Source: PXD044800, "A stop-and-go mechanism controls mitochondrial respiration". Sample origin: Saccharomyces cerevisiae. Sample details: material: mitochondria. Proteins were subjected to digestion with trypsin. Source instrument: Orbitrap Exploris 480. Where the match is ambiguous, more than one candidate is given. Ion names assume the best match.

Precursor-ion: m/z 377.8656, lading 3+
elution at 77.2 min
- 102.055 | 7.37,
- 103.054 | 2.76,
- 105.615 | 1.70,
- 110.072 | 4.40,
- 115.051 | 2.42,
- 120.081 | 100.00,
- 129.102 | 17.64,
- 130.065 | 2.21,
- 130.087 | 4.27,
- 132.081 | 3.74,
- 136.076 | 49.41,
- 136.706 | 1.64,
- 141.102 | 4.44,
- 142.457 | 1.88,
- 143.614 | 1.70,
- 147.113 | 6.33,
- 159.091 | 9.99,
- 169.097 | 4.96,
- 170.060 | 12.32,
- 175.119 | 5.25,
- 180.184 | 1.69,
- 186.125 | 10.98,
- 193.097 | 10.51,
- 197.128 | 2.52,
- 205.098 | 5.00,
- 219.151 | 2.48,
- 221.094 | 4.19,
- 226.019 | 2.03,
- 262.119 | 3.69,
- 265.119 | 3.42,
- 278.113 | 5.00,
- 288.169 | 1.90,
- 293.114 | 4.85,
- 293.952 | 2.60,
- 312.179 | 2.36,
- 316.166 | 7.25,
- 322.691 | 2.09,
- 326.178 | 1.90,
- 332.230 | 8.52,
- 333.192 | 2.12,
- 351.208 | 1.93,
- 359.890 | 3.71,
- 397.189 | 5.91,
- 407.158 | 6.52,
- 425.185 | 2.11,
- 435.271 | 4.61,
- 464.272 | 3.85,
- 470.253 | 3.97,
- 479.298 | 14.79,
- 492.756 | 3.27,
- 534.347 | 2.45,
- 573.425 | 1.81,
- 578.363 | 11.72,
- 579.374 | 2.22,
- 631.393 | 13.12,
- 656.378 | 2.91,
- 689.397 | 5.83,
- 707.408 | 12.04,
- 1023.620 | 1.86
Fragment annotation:
y1 +K: 147.113
y2 +K(+57.02): 332.230
y3 +F: 479.298
y4 +V: 578.363
y5 +E: 707.408
y8++ +GGY: 492.756
b2 +FG: 205.098
b3 +G: 262.119
b4 +Y: 425.185
y1-H2O: 129.102
y1-NH3: 130.087
y5-H2O: 689.397
a4: 397.189
int. GG: 115.051
int. GY-CO: 193.097
int. GY: 221.094
int. YE-CO: 265.119
int. GGY: 278.113
int. YE: 293.114
int. FK(+57.02): 333.192
int. GGYE: 407.158
E immonium: 102.055
F immonium: 120.081
Y immonium: 136.076
ID: FGGYEVFK(+57.02)K
Confidence: strong, 90%
Other candidates: none in contention
Modified residues: carbamidomethylation on K8; Elemental formula: C55H78N12O14; Precursor error: -0.9 ppm; Intensity explained: 68%; Backbone bonds with an ion: 8 of 8; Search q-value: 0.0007; Protein's organism: Saccharomyces cerevisiae; Neutral mass: 1130.575 Da